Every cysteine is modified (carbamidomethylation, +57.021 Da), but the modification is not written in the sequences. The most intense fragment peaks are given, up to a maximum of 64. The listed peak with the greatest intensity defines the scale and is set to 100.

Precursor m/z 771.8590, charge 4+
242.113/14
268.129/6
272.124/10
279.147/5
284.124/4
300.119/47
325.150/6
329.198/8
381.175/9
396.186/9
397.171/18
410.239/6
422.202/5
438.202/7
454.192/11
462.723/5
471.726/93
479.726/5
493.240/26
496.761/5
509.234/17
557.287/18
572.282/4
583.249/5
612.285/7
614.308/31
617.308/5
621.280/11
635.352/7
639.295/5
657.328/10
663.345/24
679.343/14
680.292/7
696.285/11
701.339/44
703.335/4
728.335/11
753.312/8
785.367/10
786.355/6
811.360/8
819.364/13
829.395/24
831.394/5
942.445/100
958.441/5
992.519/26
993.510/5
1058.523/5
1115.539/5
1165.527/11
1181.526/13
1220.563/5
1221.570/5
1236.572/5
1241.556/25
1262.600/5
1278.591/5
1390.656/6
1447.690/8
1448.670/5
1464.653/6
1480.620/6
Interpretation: GLP[Oxidation]GPPGAP[Oxidation]GPQGFQGPP[Oxidation]GEP[Oxidation]GEP[Oxidation]GASGPMGPR, speculative
Identified fragments: internal GAP[Oxidation] at 242.113, internal P[Oxidation]GP at 268.129, y5++ at 279.147, internal P[Oxidation]GE at 300.119, internal GPP[Oxidation]G at 325.150, internal P[Oxidation]GPQ at 396.186, internal PP[Oxidation]GE at 397.171, internal P[Oxidation]GPPG at 422.202, y10-H2O++ at 462.723, y10++ at 471.726, internal P[Oxidation]GPPGA at 493.240, y5 at 557.287, y6 at 614.308, y13++ at 621.280, a8 at 635.352, b8 at 663.345, y7 at 701.339, y17++ at 819.364, y9 at 829.395, y10 at 942.445, b12 at 1058.523, b13 at 1115.539, y13 at 1241.556, b16 at 1447.690

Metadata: The sample was taken from Homo sapiens. Recorded for this sample: material: dermis (de-epithelialized skin); extract: 4 M guanidine hydrochloride (integral ECM fraction). The enzyme used for digestion was trypsin. Recorded on Q Exactive.